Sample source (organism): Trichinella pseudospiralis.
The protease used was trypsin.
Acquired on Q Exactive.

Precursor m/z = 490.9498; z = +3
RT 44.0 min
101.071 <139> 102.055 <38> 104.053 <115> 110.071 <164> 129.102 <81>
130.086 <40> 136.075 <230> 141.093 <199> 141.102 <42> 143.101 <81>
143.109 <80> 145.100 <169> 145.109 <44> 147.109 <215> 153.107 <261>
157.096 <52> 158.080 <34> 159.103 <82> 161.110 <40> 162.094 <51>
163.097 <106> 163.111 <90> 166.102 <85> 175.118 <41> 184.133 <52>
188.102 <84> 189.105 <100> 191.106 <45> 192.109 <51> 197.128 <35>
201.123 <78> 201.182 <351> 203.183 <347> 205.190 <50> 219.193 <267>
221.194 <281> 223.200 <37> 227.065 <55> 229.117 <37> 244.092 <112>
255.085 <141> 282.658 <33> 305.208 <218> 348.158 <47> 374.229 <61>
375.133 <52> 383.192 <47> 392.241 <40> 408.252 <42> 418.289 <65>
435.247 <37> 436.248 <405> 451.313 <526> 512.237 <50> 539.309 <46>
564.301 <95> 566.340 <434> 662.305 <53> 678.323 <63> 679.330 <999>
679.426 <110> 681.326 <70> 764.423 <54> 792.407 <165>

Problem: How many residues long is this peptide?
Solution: Peptide length = 7 residues.

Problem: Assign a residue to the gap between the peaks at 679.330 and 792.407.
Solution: Peak-to-peak difference 113.077; matches leucine or isoleucine (L/I), residue mass 113.084.

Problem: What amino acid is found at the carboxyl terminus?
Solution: Lysine, i.e. K.

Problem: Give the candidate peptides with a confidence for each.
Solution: (itraq8)-MQDLIDK(itraq8)
Estimated probability: 0.99

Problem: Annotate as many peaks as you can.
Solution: 101.07 -> imm Q | 104.05 -> imm M | 305.21 -> cleaved tag | 408.25 -> a1 | 436.25 -> b1 | 451.31 -> y1 | 564.30 -> b2 | 566.34 -> y2 | 662.31 -> b3-NH3 | 679.33 -> b3 | 679.43 -> y3 | 764.42 -> a4 | 792.41 -> b4

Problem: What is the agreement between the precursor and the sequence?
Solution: That is an error of -6.6 ppm, since the calculated m/z is 490.9531.